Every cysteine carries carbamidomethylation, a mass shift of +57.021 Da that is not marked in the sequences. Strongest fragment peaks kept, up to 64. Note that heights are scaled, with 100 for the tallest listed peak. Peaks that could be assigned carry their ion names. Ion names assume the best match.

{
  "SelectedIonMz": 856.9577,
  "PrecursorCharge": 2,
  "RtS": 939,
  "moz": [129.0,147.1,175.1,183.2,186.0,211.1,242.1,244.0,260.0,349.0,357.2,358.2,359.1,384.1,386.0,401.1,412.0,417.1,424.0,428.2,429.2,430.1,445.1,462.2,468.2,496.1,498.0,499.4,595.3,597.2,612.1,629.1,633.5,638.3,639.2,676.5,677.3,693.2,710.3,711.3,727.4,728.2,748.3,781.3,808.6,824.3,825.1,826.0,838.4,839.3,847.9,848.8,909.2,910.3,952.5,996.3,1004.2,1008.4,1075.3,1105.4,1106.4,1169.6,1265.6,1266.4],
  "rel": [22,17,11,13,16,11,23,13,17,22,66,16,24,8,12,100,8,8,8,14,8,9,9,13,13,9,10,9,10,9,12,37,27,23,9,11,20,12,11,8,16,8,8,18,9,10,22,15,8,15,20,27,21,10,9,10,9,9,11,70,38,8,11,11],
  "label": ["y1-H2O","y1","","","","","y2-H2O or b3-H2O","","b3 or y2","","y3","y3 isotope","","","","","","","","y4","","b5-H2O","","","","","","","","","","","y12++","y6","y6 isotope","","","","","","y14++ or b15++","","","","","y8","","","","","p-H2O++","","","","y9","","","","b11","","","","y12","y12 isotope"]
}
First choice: TSATSPTDKDAPLAPLK
Match probability: 99%
Modified residues: none
Precursor error: +0.9 ppm
Share of listed intensity explained: 30%
Bonds covered: 7 of 16
From protein: PNUTSDm protein (PNUTS, Q70HU3)
Residues: 598-614
Residues whose order the peaks leave open: T1-S5, P6-D8, D10-A11, P12-L13, P15-L16

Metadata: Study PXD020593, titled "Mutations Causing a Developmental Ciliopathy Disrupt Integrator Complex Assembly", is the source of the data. Species in the dataset: Drosophila melanogaster and Homo sapiens. Recorded for this sample: strain: S2. The proteins had been digested by trypsin. Acquisition instrument: Orbitrap Fusion. Fragment masses are of low resolution, good to about 0.5 m/z.